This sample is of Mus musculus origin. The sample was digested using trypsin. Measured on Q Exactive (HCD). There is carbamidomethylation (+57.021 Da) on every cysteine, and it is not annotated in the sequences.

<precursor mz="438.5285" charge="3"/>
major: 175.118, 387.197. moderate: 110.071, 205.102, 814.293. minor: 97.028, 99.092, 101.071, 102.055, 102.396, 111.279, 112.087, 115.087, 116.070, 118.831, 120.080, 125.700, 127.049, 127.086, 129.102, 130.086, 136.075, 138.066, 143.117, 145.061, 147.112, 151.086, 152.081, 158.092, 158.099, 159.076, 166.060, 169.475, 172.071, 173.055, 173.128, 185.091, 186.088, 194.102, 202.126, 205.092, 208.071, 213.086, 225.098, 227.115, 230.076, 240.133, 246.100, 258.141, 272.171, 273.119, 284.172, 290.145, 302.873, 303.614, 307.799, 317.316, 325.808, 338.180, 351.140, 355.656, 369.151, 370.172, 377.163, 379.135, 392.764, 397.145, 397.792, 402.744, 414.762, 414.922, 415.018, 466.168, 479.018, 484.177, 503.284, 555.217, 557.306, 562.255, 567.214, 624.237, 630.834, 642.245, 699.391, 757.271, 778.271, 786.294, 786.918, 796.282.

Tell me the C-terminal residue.
Residue: arginine (R).

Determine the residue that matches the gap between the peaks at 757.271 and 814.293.
Here the gap is 57.022, a match for glycine (G) with its residue mass of 57.021.

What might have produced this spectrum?
DGSHSTGDGIPDR
Confidence: 0.99
Close rivals: none found

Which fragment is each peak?
immonium H at 110.07 | immonium R-NH3 at 112.09 | a2 at 145.06 | y1-NH3 at 158.09 | int TG at 159.08 | b2 at 173.06 | y1 at 175.12 | int PD-CO at 185.09 | y3^2 at 194.10 | int PD at 213.09 | int SH at 225.10 | int GDG at 230.08 | y2-NH3 at 273.12 | y2 at 290.15 | a4 at 369.15 | y3-NH3 at 370.17 | b8^2 at 379.14 | y3 at 387.20 | b4 at 397.15 | b5-H2O at 466.17 | b5 at 484.18 | y5 at 557.31 | y11-H2O^2 at 562.26 | b6-H2O at 567.21 | b7-H2O at 624.24 | b7 at 642.25 | b8 at 757.27 | a9 at 786.29 | b9-H2O at 796.28 | b9 at 814.29

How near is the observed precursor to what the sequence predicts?
Using the theoretical m/z of 438.5287, one obtains an error of -0.5 ppm.

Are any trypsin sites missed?
No missed sites.

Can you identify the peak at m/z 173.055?
Peak at m/z 173.055, assigned b2: the first 2 residues (DG), charge 1+.

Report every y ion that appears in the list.
y1, y2, y3 and y5.